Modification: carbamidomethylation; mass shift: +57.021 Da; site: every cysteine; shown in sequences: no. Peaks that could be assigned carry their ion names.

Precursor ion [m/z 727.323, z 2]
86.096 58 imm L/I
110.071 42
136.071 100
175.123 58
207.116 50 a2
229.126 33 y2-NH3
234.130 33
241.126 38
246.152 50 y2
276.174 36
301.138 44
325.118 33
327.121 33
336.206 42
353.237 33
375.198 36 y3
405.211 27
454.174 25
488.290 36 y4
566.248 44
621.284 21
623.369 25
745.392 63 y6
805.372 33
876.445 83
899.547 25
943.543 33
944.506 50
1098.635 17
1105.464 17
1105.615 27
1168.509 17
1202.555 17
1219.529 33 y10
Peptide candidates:
1) YANNDMQELEAR, probable
Modifications: none; Formula: C59H92N18O23S; Calculated monoisotopic mass: 1452.6303 Da; Intensity explained: 27%; Neutral mass: 1452.631 Da

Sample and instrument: Organism: Klebsiella pneumoniae. Enzyme: trypsin. Instrument for these spectra: TripleTOF 5600.